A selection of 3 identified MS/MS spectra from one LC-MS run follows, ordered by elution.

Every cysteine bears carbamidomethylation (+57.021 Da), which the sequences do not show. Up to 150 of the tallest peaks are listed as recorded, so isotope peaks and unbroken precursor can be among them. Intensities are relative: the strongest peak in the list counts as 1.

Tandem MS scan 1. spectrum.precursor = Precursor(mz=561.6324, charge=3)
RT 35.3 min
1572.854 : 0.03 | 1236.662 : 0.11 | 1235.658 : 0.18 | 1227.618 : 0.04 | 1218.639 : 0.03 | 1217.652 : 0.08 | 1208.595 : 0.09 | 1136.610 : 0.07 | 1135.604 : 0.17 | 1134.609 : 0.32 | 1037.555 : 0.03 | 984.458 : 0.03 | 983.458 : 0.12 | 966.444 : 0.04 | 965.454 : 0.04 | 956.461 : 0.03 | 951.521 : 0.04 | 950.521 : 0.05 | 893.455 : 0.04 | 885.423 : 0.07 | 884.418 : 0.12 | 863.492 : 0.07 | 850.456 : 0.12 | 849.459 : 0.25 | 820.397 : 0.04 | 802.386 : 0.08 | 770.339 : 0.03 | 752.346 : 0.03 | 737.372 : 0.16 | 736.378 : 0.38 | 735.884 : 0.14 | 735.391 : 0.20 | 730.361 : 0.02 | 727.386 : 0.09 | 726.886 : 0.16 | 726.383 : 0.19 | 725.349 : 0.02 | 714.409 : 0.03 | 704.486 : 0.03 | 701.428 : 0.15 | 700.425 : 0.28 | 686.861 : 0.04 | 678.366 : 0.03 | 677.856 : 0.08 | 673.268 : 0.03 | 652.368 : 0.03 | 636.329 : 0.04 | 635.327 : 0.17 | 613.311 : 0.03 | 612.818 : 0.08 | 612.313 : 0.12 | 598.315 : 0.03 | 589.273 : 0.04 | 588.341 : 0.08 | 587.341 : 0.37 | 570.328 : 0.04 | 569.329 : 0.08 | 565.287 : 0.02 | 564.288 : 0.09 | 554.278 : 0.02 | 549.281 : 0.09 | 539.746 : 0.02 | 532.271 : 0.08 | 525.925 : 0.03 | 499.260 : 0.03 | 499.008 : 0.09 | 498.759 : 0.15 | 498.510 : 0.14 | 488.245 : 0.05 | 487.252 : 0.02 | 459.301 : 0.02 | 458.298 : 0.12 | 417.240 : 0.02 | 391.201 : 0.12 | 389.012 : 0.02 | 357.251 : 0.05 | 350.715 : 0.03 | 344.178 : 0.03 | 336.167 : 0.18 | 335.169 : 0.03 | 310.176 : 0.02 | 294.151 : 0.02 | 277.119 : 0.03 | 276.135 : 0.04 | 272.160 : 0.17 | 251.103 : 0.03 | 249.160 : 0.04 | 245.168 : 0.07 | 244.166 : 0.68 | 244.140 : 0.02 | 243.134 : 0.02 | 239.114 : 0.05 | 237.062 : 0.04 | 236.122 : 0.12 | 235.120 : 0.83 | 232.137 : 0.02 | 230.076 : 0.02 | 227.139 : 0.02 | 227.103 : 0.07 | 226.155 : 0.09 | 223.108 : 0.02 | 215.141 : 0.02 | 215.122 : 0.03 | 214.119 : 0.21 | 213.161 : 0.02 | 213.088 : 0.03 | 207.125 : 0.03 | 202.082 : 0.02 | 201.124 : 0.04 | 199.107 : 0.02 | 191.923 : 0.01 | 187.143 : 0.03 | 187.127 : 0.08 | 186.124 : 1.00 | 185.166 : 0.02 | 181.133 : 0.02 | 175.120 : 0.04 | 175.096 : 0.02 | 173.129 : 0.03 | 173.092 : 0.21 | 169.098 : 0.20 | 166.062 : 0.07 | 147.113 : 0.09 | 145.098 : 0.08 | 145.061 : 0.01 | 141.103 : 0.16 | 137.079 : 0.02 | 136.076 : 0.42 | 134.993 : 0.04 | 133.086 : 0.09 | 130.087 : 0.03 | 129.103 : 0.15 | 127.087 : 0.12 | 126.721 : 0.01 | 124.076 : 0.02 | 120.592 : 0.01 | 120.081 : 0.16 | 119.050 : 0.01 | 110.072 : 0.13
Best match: NVPHTPSSYIETLPK
Probability correct: 99%
Explained intensity: 61%; Order not shown by the fragments: N1-V2
Assigned peaks: immonium H at 110.072, y1-H2O at 129.103, y1-NH3 at 130.087, immonium Y at 136.076, immonium Y iso1 at 137.079, y1 at 147.113, a2 at 186.124, a2 iso1 at 187.127, internal-TL-CO at 187.143, internal-TP at 199.107, internal-PH-CO at 207.125, b2 at 214.119, b2 iso1 at 215.122, internal-TL at 215.141, internal-SY-CO at 223.108, y2-H2O at 226.155, y2-NH3 at 227.139, internal-PH at 235.120, internal-PH iso1 at 236.122, internal-HT at 239.114, internal-IE at 243.134, y2 at 244.166, y2 iso1 at 245.168, internal-SY at 251.103, internal-PHT at 336.167, y6++ at 350.715, y3 at 357.251, y4 at 458.298, y4 iso1 at 459.301, b5 at 549.281, y5-H2O at 569.329, y5-H2O iso1 at 570.328, y5 at 587.341, y5 iso1 at 588.341, y12-H2O++ at 677.856, y12++ at 686.861, y6 at 700.425, y6 iso1 at 701.428, y13-H2O++ at 726.383, y13-H2O++ iso1 at 726.886, y13-H2O++ iso2 at 727.386, y13++ at 735.391, b8-H2O at 802.386, b8 at 820.397, y7 at 863.492, y8 at 950.521, y8 iso1 at 951.521, b9-H2O at 965.454, b9-NH3 at 966.444, b9 at 983.458, b9 iso1 at 984.458, y9 at 1037.555, y10 at 1134.609, y10 iso1 at 1135.604, y10 iso2 at 1136.610, y11-H2O at 1217.652, y11-NH3 at 1218.639, y11 at 1235.658, y11 iso1 at 1236.662

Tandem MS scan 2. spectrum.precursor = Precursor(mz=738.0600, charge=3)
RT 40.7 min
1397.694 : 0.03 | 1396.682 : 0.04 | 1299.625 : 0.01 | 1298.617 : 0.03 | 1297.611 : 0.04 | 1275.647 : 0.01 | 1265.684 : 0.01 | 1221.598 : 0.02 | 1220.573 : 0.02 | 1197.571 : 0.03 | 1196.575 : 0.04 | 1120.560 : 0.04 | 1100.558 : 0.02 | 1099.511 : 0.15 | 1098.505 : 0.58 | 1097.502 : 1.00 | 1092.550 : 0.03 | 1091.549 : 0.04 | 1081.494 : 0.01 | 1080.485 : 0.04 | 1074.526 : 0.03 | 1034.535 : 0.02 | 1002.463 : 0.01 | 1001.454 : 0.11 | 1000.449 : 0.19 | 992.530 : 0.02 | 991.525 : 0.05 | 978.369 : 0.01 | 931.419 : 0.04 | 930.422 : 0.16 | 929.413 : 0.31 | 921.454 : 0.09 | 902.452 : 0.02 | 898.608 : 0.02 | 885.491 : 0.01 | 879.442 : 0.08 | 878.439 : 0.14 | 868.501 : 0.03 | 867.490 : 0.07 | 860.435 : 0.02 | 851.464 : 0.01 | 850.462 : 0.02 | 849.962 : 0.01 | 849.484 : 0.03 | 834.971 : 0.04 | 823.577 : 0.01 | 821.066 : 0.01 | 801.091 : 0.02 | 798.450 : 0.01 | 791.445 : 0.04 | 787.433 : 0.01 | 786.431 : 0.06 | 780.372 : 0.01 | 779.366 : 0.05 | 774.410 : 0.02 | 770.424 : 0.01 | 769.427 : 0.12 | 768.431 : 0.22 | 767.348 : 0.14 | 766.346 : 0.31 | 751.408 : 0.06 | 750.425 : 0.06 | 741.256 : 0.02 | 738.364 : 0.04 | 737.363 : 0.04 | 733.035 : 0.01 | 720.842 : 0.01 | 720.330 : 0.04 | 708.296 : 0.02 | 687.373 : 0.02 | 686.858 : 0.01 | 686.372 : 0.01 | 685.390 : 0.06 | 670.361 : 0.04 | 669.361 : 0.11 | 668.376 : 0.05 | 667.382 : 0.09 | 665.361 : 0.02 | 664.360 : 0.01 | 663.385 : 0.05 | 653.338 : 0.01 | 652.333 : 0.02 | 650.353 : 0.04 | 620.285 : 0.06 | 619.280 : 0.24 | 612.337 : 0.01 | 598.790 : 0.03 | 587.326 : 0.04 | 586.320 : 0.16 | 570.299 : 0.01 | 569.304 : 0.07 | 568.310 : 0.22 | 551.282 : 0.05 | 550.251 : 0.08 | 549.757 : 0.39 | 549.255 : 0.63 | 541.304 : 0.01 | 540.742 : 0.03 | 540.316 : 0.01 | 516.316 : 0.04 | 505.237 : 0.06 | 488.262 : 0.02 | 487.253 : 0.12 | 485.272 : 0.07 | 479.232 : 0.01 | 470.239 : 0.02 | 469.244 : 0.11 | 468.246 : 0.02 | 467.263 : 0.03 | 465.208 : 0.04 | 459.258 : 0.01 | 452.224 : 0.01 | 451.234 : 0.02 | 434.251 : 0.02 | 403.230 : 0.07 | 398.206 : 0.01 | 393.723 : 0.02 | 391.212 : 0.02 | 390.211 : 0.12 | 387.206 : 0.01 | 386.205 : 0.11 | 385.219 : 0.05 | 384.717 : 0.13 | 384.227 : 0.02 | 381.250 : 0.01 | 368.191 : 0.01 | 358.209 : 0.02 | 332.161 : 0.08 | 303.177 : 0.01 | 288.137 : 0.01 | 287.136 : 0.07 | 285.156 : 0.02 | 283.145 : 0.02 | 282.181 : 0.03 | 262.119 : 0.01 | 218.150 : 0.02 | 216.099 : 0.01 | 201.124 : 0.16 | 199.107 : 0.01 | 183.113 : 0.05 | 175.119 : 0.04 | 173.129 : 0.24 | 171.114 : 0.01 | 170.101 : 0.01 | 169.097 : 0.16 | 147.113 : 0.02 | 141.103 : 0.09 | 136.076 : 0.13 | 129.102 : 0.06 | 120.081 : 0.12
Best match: [Acetyl]-QPVKHAVITVPAYFNDSQR
Probability correct: 99%
Explained intensity: 58%; Order not shown by the fragments: Q1-I8
Assigned peaks: immonium F at 120.081, immonium Y at 136.076, internal-PA-CO at 141.103, internal-PA at 169.097, internal-PA iso1 at 170.101, internal-AV at 171.114, internal-TV-CO at 173.129, y1 at 175.119, internal-TV-H2O at 183.113, internal-TV at 201.124, internal-SQ at 216.099, internal-FN at 262.119, y2 at 303.177, internal-PAY at 332.161, y3 at 390.211, y3 iso1 at 391.212, y7++ at 465.208, internal-PAYF at 479.232, y4 at 505.237, y9-NH3++ at 540.742, y9++ at 549.255, y9++ iso1 at 549.757, y10++ at 598.790, y5 at 619.280, y5 iso1 at 620.285, internal-PAYFND at 708.296, y6 at 766.346, y6 iso1 at 767.348, y7 at 929.413, y7 iso1 at 930.422, y7 iso2 at 931.419, y8 at 1000.449, y8 iso1 at 1001.454, y8 iso2 at 1002.463, y9-NH3 at 1080.485, y9-NH3 iso1 at 1081.494, y9 at 1097.502, y9 iso1 at 1098.505, y9 iso2 at 1099.511, y10 at 1196.575, y10 iso1 at 1197.571, y11 at 1297.611, y11 iso1 at 1298.617, y11 iso2 at 1299.625

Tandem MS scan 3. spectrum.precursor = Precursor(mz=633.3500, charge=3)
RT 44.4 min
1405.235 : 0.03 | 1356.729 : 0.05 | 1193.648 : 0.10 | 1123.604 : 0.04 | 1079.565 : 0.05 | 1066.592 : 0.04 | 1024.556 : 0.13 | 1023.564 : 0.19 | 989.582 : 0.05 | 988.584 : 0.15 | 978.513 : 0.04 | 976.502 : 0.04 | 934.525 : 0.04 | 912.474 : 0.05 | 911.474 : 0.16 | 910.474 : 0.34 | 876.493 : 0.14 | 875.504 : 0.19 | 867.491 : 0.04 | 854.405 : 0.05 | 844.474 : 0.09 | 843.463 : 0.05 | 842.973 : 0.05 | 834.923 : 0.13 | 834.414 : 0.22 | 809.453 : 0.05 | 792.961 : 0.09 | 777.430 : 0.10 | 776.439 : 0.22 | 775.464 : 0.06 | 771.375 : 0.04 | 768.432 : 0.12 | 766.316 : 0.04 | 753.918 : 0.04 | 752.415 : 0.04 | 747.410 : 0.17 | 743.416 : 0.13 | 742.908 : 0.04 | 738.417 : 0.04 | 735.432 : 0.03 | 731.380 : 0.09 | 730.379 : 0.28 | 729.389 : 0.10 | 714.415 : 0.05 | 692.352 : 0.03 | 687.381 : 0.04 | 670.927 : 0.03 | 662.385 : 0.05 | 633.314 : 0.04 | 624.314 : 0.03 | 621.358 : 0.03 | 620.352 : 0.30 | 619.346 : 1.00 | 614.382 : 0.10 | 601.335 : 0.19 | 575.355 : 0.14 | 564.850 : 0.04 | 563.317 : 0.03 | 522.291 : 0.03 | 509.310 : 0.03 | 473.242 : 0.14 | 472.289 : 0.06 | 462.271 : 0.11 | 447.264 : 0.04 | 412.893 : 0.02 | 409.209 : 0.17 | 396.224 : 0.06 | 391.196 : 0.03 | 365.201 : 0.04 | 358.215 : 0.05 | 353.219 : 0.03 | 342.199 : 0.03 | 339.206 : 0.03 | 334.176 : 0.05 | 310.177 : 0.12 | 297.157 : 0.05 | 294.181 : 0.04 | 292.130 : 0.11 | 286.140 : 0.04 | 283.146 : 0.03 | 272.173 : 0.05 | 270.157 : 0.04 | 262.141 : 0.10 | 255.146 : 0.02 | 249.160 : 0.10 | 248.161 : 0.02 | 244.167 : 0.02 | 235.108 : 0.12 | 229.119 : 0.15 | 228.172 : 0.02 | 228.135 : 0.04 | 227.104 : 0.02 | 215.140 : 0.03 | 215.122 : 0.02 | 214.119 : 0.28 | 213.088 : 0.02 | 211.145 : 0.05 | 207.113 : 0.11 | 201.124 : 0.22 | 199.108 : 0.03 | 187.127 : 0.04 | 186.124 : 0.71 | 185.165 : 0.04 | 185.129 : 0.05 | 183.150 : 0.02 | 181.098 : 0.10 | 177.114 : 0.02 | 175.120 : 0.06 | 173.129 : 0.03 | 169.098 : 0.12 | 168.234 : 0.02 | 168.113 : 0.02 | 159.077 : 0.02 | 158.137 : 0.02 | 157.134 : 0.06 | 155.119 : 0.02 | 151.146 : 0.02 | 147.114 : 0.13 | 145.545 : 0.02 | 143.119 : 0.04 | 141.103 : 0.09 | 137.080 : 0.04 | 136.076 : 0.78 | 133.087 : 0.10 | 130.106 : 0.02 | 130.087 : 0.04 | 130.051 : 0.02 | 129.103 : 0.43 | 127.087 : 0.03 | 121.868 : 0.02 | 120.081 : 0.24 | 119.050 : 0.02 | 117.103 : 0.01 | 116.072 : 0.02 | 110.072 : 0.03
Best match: [Carbamyl]-LERKYAALYQPLFDK
Probability correct: 90%
Explained intensity: 47%; Order not shown by the fragments: L1-E2, R3-A7
Assigned peaks: immonium F at 120.081, a1 at 129.103, y1-NH3 at 130.087, a1 iso1 at 130.106, immonium Y at 136.076, immonium Y iso1 at 137.080, y1 at 147.114, internal-AL-CO at 157.134, internal-PL-CO at 183.150, internal-AL at 185.129, internal-YA-CO at 207.113, internal-PL at 211.145, internal-YA at 235.108, y2 at 262.141, b2 at 286.140, internal-YQ at 292.130, y5++ at 310.177, internal-QPL at 339.206, internal-PLF at 358.215, y6-H2O++ at 365.201, y3-H2O at 391.196, y3 at 409.209, internal-PLFD at 473.242, y4 at 522.291, y5-H2O at 601.335, y5 at 619.346, y5 iso1 at 620.352, y5 iso2 at 621.358, y6-H2O at 729.389, y6-NH3 at 730.379, y6-NH3 iso1 at 731.380, y6 at 747.410, y7 at 910.474, y7 iso1 at 911.474, y7 iso2 at 912.474, y8 at 1023.564

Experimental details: The sample analysed here came from Homo sapiens. Fragment ions were generated by HCD.